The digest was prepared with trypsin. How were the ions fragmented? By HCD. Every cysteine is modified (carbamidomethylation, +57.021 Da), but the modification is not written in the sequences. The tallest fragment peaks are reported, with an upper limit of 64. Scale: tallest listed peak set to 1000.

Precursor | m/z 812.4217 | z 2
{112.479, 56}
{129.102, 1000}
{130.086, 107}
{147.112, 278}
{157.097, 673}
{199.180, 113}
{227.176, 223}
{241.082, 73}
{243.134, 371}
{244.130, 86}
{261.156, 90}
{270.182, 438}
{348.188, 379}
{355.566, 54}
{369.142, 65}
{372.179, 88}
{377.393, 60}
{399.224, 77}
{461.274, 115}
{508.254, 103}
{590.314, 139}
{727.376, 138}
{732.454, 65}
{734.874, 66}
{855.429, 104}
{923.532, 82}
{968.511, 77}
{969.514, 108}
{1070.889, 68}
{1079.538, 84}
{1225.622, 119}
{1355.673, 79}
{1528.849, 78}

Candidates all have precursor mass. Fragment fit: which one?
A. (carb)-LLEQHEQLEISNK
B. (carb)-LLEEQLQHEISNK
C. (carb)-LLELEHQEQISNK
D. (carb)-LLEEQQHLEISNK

Best fit: B

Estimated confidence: 99%
Labelled peaks: [(129.102, "a(1)"), (130.086, "y(1)-NH3"), (147.112, "y(1)"), (157.097, "b(1)"), (243.134, "internal-LE"), (244.130, "y(2)-NH3"), (261.156, "y(2)"), (270.182, "b(2)"), (348.188, "y(3)"), (372.179, "internal-LEE"), (399.224, "b(3)"), (461.274, "y(4)"), (508.254, "internal-LQHE"), (590.314, "y(5)"), (727.376, "y(6)"), (855.429, "y(7)"), (968.511, "y(8)"), (1079.538, "y(9)-NH3"), (1225.622, "y(10)")]